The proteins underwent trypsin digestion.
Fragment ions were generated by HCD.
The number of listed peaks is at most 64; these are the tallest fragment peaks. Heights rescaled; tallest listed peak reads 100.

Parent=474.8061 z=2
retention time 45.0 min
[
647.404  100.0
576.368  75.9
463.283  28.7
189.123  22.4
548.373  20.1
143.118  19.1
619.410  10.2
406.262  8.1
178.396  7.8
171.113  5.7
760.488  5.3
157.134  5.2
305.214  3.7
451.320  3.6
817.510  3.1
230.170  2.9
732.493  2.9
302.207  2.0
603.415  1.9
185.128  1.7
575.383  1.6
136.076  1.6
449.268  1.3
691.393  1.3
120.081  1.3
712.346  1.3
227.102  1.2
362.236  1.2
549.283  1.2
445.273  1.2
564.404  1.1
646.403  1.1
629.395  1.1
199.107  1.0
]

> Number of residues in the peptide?
It has 7 residues.

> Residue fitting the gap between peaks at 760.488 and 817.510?
Gap 57.022: glycine (G), residue mass 57.021.

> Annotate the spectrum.
157.134 int(IA-CO), 171.113 y_2-H2O, 185.128 int(IA), 189.123 y_2, 302.207 y_3, 305.214 cleaved tag, 406.262 b_1, 445.273 b_2-H2O, 463.283 b_2, 548.373 a_3, 576.368 b_3, 619.410 a_4, 629.395 b_4-H2O, 647.404 b_4, 732.493 a_5, 760.488 b_5, 817.510 b_6

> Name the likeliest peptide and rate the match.
1. [TMTpro]-TGIAIGL - 98%

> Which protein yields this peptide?
Large ribosomal subunit protein eL36A (RPL36A, P05745), residues 5 to 11 (other genes whose proteins hold it: 2).

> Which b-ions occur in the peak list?
b1, b2, b3, b4, b5 and b6.

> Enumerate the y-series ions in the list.
y2 and y3.

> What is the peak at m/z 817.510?
The identity of the m/z 817.510 peak is b_6: the first 6 residues (TGIAIG), charge 1+.